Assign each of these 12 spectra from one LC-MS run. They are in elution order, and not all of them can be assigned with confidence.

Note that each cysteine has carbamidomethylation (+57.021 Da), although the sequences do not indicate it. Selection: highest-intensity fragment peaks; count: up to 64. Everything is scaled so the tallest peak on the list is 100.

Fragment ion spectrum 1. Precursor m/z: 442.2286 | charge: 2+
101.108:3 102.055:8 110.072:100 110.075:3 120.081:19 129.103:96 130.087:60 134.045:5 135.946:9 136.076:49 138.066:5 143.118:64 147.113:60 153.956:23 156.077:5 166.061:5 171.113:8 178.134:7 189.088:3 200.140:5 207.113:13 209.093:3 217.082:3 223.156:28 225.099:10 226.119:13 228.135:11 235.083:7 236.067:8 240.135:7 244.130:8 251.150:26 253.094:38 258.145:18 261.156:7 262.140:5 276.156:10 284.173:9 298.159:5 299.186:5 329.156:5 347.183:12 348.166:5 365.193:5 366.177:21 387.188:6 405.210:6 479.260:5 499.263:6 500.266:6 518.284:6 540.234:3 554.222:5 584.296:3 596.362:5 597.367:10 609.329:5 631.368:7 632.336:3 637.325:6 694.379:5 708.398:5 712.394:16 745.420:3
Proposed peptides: {"DHLIEEK": "80%"}
Assignments:
101.108 3 imm. K
102.055 8 imm. E
110.072 100 imm. H
110.075 3 n/a
120.081 19 n/a
129.103 96 y1-H2O
130.087 60 y1-NH3
134.045 5 n/a
135.946 9 n/a
136.076 49 n/a
138.066 5 n/a
143.118 64 n/a
147.113 60 y1
153.956 23 n/a
156.077 5 n/a
166.061 5 n/a
171.113 8 n/a
178.134 7 n/a
189.088 3 n/a
200.140 5 n/a
207.113 13 n/a
209.093 3 n/a
217.082 3 n/a
223.156 28 n/a
225.099 10 a2
226.119 13 n/a
228.135 11 n/a
235.083 7 b2-H2O
236.067 8 n/a
240.135 7 b4 2+
244.130 8 n/a
251.150 26 n/a
253.094 38 b2
258.145 18 y2-H2O
261.156 7 n/a
262.140 5 n/a
276.156 10 y2
284.173 9 n/a
298.159 5 n/a
299.186 5 n/a
329.156 5 n/a
347.183 12 n/a
348.166 5 b3-H2O
365.193 5 n/a
366.177 21 b3
387.188 6 y3-H2O
405.210 6 n/a
479.260 5 b4
499.263 6 n/a
500.266 6 n/a
518.284 6 y4
540.234 3 n/a
554.222 5 n/a
584.296 3 n/a
596.362 5 n/a
597.367 10 n/a
609.329 5 n/a
631.368 7 y5
632.336 3 n/a
637.325 6 n/a
694.379 5 n/a
708.398 5 n/a
712.394 16 n/a
745.420 3 n/a

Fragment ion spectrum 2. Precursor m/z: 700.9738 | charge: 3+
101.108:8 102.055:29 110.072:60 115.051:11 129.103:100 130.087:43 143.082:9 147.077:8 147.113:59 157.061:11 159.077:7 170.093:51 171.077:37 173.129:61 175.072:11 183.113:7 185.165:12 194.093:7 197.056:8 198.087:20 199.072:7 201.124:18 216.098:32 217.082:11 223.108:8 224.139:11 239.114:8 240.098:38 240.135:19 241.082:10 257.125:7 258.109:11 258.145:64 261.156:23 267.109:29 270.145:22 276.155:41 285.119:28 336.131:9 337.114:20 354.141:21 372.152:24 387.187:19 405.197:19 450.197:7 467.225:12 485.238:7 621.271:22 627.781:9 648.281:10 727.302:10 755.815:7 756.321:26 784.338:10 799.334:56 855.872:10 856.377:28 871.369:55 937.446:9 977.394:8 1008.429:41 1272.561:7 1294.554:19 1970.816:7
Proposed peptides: no reliable match

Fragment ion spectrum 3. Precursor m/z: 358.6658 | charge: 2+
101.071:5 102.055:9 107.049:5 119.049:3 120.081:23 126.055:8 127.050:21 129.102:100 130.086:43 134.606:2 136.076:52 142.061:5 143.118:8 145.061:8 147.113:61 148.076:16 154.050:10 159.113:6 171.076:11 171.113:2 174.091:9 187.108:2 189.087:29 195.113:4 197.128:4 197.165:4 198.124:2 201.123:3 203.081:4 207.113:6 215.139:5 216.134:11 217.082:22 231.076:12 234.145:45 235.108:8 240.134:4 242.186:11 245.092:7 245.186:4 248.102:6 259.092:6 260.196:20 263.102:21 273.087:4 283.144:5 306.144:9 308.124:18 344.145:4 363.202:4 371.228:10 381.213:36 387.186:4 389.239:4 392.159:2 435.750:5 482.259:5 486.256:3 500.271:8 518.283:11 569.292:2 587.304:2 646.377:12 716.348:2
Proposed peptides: unknown

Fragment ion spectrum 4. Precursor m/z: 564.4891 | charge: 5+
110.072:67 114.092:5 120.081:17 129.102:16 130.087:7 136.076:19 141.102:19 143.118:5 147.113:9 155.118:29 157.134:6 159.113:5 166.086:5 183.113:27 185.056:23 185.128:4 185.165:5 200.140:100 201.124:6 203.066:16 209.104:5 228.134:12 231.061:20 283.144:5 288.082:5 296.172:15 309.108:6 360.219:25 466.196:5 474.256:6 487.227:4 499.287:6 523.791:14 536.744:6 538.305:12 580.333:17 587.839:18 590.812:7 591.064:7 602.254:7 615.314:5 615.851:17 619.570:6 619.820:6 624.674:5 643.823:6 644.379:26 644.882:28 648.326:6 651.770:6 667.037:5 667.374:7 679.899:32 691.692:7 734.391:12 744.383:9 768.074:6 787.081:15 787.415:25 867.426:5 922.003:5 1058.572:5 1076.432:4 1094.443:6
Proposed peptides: unassigned

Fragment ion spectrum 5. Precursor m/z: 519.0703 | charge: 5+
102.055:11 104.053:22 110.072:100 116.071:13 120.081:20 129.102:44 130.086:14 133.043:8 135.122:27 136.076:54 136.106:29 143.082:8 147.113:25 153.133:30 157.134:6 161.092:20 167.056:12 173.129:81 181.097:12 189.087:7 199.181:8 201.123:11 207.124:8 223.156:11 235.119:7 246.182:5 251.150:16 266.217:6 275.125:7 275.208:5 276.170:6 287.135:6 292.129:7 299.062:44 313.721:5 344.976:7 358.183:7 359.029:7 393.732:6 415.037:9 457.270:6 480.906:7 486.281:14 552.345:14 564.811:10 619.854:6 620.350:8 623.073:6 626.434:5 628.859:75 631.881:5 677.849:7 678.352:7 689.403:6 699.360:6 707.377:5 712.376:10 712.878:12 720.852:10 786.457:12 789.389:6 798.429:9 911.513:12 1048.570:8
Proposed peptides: no peptide assigned

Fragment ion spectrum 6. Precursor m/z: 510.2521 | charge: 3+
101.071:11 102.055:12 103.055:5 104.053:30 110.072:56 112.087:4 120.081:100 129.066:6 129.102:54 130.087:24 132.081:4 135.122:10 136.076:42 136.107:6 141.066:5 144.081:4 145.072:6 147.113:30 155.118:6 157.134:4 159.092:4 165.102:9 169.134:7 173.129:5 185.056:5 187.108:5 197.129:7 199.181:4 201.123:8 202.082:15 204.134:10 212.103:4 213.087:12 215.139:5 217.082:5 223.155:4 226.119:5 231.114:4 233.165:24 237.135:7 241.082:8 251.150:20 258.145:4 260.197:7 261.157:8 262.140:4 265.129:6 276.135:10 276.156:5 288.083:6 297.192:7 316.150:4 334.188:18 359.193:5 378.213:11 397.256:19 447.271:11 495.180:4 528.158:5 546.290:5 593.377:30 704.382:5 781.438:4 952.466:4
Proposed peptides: unknown

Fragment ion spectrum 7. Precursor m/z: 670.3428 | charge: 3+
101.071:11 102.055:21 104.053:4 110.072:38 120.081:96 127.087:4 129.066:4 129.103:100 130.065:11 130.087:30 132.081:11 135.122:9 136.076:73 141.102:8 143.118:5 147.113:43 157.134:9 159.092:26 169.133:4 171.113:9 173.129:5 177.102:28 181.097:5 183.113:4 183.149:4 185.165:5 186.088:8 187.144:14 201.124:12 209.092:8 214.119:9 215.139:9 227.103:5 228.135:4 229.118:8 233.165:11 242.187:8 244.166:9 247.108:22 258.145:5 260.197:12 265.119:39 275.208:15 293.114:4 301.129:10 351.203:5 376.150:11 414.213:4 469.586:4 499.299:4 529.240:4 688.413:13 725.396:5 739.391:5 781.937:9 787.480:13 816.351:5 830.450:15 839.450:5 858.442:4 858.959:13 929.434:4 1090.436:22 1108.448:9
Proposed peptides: no peptide assigned

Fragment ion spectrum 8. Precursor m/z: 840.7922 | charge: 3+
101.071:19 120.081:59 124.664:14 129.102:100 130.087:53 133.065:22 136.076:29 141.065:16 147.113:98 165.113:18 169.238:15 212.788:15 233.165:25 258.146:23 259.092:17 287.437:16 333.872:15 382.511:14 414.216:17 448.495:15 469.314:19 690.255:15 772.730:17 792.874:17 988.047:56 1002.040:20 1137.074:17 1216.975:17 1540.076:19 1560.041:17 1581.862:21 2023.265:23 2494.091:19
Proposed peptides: no peptide assigned

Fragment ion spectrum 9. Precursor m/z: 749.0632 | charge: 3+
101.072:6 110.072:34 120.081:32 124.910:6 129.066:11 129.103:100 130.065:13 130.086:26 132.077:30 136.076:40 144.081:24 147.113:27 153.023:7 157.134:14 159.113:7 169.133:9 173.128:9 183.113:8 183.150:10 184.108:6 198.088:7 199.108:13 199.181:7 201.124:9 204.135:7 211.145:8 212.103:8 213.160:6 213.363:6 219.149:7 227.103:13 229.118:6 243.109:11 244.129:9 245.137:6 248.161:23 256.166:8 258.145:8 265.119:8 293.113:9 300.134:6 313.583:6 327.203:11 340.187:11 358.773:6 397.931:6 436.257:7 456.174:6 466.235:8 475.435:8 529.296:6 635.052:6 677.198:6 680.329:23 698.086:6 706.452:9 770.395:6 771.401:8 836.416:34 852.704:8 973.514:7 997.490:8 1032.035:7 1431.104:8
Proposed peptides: not identified

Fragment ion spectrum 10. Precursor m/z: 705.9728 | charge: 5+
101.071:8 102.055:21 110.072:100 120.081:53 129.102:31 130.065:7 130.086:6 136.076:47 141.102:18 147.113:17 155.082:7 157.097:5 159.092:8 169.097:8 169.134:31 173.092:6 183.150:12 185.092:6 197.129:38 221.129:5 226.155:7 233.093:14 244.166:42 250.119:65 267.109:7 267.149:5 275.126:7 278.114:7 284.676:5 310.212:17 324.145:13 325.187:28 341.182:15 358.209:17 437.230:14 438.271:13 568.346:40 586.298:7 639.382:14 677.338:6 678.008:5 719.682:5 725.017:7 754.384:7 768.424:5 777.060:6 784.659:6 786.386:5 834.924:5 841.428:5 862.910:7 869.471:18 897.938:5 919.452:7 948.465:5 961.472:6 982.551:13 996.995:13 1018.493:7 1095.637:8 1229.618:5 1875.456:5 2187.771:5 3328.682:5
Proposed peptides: not identified

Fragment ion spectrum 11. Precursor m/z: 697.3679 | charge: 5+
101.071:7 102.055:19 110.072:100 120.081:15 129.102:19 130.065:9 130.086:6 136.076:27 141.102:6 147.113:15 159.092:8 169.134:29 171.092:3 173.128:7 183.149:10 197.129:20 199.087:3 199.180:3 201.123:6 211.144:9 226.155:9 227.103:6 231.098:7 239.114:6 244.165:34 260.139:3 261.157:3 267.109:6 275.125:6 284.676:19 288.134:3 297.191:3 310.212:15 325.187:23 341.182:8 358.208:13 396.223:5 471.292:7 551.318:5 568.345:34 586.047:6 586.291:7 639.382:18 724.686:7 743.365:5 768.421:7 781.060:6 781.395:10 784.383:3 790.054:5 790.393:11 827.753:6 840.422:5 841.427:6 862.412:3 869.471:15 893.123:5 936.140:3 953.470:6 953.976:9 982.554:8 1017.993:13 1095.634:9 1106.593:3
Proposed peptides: no peptide assigned

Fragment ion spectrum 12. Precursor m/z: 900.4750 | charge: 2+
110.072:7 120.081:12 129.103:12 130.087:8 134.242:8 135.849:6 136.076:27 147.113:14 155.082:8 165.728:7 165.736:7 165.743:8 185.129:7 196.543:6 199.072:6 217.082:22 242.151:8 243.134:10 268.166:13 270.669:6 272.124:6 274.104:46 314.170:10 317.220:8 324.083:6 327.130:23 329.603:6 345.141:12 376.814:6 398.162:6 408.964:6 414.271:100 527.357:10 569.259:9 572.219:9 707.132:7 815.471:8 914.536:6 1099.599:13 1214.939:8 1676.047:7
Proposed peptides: unidentified

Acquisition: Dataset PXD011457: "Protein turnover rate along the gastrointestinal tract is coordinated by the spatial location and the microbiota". Sample: Mus musculus. Sample conditions: fraction: SAX fraction pH 3. Proteolytic enzyme: trypsin. Fragmentation: HCD.